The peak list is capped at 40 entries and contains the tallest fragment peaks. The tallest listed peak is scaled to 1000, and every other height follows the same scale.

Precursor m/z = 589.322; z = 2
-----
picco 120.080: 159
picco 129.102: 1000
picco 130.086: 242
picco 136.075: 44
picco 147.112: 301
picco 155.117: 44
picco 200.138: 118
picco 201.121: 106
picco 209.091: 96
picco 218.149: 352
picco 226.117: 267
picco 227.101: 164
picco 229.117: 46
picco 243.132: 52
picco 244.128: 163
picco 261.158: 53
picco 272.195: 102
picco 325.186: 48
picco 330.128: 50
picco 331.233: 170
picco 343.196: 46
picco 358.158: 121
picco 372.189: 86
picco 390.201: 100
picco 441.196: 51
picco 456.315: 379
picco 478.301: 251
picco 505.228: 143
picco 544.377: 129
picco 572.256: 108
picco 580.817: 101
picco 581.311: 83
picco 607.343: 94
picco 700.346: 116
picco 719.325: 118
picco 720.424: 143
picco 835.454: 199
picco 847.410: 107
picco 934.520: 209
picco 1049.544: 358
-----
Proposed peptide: KDVDLEFLAK
How sure: 0.99
Modified residues: none
Elemental formula: C54H88N12O17
Bonds covered: 9 of 9
From protein: Transitional endoplasmic reticulum ATPase (VCP, P55072)
Organism: Homo sapiens
Neutral mass: 1176.629 Da
Peak labels: y1 +K = 147.112 | y2 +A = 218.149 | y3 +L = 331.233 | y4 +F = 478.301 | y5 +E = 607.343 | y6 +L = 720.424 | y7 +D = 835.454 | y8 +V = 934.520 | y9 +D = 1049.544 | b2 +KD = 244.128 | b3 +V = 343.196 | b6 +DLE = 700.346 | b7 +F = 847.410 | y1-18 = 129.102 | y1-17 = 130.086 | y2-18 = 200.138 | y2-17 = 201.121 | b2-18 = 226.117 | b2-17 = 227.101 | b3-18 = 325.186 | b4-17 = 441.196 | int. DL = 229.117 | int. LE = 243.132 | int. FL = 261.158 | int. DVD = 330.128 | int. DLE = 358.158 | int. LEF-18 = 372.189 | int. LEF = 390.201 | int. DLEF = 505.228 | immonium F = 120.080

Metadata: The sample was prepared from Homo sapiens. The technique used to fragment the peptides was HCD.